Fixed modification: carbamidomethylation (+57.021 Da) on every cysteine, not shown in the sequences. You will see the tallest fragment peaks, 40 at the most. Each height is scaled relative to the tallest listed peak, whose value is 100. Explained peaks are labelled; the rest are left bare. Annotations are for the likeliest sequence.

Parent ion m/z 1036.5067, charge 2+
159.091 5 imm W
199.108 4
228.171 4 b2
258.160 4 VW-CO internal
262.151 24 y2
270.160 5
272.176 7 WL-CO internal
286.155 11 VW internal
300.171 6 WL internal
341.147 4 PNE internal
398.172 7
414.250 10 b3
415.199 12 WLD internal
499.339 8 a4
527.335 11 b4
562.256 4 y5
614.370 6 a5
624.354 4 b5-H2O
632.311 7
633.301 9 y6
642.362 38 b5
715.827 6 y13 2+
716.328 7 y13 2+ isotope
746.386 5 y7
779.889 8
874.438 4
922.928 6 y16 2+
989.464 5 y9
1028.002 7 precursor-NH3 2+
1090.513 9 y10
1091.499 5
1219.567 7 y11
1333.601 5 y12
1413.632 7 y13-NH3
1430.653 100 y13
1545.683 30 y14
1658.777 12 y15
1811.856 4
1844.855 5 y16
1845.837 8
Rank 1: KVWLDPNETNEIANAN[Deamidated]SR - likely, 75%; alternatively KVWLDPNETNEIAN[Deamidated]ANSR - long shot, 15%; alternatively KVWLDPNETN[Deamidated]EIANANSR - long shot, 10%
Localization is not certain.
Protein: Large ribosomal subunit protein eL19 (Rpl19, P84099) | Taxon: Mus musculus | Measured neutral mass: 2070.999 Da

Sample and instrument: Source species: Mus musculus. For digestion, trypsin was used. The peptide ions were fragmented by HCD; the mass spectrometer was Q Exactive.